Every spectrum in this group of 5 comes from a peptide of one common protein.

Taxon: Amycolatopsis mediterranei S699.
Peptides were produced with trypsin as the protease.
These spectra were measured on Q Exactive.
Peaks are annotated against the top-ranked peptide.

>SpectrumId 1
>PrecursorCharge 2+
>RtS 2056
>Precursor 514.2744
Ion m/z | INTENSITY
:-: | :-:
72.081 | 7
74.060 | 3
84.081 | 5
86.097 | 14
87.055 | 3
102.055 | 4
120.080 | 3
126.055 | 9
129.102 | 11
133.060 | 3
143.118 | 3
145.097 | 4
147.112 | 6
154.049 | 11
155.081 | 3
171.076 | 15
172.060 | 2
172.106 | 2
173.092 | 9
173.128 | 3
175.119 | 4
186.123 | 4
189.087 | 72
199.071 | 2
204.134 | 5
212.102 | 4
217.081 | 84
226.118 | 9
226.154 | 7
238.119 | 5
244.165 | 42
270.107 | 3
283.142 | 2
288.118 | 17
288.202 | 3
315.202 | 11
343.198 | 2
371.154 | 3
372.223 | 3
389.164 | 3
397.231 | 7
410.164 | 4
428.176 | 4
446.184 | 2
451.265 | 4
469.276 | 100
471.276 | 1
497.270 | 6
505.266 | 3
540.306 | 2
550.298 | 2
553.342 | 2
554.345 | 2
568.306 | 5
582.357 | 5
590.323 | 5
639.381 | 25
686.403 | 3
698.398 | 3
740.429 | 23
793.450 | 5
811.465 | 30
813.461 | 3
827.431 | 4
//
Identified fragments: 74.060 [Imm-T]; 84.081 [Imm-K-NH3]; 86.097 [Imm-L/I]; 102.055 [Imm-E]; 129.102 [y1-H2O]; 145.097 [internal-AT-CO]; 147.112 [y1]; 155.081 [internal-PG]; 173.092 [internal-AT]; 189.087 [a2]; 199.071 [b2-H2O]; 217.081 [b2]; 226.118 [internal-PGA]; 226.154 [y2-H2O]; 244.165 [y2]; 270.107 [b3-H2O]; 288.118 [b3]; 315.202 [y3]; 343.198 [internal-ATGI]; 371.154 [b4-H2O]; 372.223 [y4]; 389.164 [b4]; 397.231 [y9-H2O 2+]; 428.176 [b5-H2O]; 446.184 [b5]; 469.276 [y5]; 505.266 [prec-H2O 2+]; 582.357 [y6]; 639.381 [y7]; 740.429 [y8]; 793.450 [y9-H2O]; 811.465 [y9]
Proposed peptide: SEATGIPGAPK (confidence 0.99)

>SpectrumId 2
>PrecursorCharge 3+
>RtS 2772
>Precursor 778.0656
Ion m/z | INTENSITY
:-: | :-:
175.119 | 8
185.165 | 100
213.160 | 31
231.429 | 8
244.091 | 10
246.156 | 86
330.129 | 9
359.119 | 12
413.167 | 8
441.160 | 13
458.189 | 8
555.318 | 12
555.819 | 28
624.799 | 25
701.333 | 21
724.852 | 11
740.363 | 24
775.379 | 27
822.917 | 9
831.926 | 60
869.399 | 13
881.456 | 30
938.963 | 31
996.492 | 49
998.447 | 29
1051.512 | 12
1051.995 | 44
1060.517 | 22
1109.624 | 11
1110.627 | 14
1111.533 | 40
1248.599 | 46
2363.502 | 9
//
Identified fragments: 175.119 [y1]; 185.165 [a2]; 213.160 [b2]; 244.091 [internal-QD]; 246.156 [y2]; 330.129 [internal-DDV]; 359.119 [internal-QDD]; 458.189 [internal-VQDD]; 624.799 [y10 2+]; 724.852 [y12 2+]; 740.363 [y6]; 775.379 [y13 2+]; 822.917 [y14-H2O 2+]; 831.926 [y14 2+]; 869.399 [y7]; 881.456 [y15 2+]; 938.963 [y16 2+]; 996.492 [y17 2+]; 998.447 [y8]; 1051.512 [y18-H2O 2+]; 1051.995 [y18-NH3 2+]; 1060.517 [y18 2+]; 1111.533 [y9]; 1248.599 [y10]
Proposed peptide: LVQDDVLTSIHIEEHEIDAR (confidence 0.99)

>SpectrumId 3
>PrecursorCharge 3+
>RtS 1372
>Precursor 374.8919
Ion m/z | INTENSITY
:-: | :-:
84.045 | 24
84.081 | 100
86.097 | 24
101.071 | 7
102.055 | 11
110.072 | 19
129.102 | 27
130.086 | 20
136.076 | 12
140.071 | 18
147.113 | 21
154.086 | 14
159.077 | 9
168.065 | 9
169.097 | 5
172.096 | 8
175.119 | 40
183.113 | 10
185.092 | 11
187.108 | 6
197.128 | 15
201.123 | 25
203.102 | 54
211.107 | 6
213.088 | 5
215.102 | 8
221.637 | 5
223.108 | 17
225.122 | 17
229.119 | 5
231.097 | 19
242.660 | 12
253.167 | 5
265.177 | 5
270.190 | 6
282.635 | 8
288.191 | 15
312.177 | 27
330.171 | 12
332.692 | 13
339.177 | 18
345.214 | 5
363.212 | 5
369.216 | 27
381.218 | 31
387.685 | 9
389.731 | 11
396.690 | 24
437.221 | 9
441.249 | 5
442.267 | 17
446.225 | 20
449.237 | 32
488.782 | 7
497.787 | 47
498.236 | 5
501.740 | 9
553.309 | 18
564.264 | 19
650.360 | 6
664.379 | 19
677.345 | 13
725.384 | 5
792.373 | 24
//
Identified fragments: 84.045 [Imm-E-H2O]; 84.081 [Imm-K-NH3]; 86.097 [Imm-L/I]; 102.055 [Imm-E]; 129.102 [y1-H2O]; 130.086 [y1-NH3]; 147.113 [y1]; 221.637 [y4 2+]; 332.692 [b6-NH3 2+]; 345.214 [y3]; 369.216 [prec-NH3 3+]; 381.218 [b7-NH3 2+]; 389.731 [b7 2+]; 441.249 [y8 2+]; 442.267 [y4]; 488.782 [b9 2+]; 497.787 [y9 2+]; 664.379 [b6-NH3]; 725.384 [y7]
Proposed peptide: KLRPGEPPTK (confidence 0.99)

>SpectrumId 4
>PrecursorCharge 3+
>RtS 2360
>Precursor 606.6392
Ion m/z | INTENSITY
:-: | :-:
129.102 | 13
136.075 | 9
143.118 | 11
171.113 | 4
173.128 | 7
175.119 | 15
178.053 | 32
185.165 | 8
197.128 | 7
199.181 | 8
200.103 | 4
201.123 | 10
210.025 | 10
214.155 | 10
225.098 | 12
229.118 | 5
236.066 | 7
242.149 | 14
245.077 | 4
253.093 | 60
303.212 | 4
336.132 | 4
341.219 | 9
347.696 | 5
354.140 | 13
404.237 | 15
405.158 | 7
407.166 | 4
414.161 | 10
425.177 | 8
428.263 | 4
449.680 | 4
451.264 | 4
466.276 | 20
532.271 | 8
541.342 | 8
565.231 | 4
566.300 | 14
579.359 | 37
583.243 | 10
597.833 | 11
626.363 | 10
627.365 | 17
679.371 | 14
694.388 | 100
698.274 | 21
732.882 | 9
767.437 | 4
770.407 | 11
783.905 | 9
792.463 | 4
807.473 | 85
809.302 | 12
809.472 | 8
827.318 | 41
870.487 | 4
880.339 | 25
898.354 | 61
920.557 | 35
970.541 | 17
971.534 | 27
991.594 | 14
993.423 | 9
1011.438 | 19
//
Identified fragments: 129.102 [y1-H2O]; 136.075 [Imm-Y]; 201.123 [internal-LD-CO]; 225.098 [a2]; 229.118 [internal-LD]; 245.077 [internal-DE]; 253.093 [b2]; 303.212 [y2]; 336.132 [b3-H2O]; 347.696 [y5 2+]; 354.140 [b3]; 404.237 [y6 2+]; 405.158 [b8-H2O 2+]; 407.166 [b4-H2O]; 414.161 [b8 2+]; 425.177 [b4]; 449.680 [b9 2+]; 466.276 [y3]; 565.231 [b6-H2O]; 579.359 [y4]; 583.243 [b6]; 694.388 [y5]; 698.274 [b7]; 732.882 [y13 2+]; 807.473 [y6]; 809.302 [b8-H2O]; 827.318 [b8]; 880.339 [b9-H2O]; 898.354 [b9]; 920.557 [y7]; 991.594 [y8]; 993.423 [b10-H2O]; 1011.438 [b10]
Proposed peptide: DHTAGTDEALLDIYRK (confidence 0.99)

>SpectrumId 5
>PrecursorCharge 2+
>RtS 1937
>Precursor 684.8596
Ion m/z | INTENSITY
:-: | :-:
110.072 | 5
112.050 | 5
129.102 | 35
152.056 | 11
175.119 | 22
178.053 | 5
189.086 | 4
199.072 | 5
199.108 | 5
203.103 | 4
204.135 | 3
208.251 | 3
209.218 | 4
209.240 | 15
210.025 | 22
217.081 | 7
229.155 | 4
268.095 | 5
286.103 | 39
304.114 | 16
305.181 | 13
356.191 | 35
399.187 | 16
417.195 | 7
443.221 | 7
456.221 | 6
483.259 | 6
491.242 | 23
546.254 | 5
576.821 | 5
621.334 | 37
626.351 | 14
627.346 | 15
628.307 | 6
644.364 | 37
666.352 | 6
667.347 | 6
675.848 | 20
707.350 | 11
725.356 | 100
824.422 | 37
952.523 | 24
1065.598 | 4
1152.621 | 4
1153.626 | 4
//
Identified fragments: 110.072 [Imm-H]; 129.102 [y1-H2O]; 189.086 [a2]; 199.072 [b2-H2O]; 204.135 [y2]; 217.081 [b2]; 286.103 [b3-H2O]; 304.114 [b3]; 305.181 [y3]; 399.187 [b4-H2O]; 417.195 [b4]; 491.242 [y5]; 576.821 [y11 2+]; 626.351 [b6-H2O]; 627.346 [y12 2+]; 628.307 [y6]; 644.364 [b6]; 675.848 [prec-H2O 2+]; 707.350 [y7-H2O]; 725.356 [y7]; 824.422 [y8]; 952.523 [y9]; 1065.598 [y10]; 1152.621 [y11]; 1153.626 [y11 isotope]
Proposed peptide: DTSLKVPHGETGK (confidence 0.99)

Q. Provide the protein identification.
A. DNA-directed RNA polymerase subunit beta (rpoB, Q9L637).

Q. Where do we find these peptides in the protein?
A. SEATGIPGAPK (20-30), DHTAGTDEALLDIYRK (258-273), KLRPGEPPTK (273-282), LVQDDVLTSIHIEEHEIDAR (732-751), DTSLKVPHGETGK (825-837).

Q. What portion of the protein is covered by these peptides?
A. 6% of the protein: 69 of 1167 residues.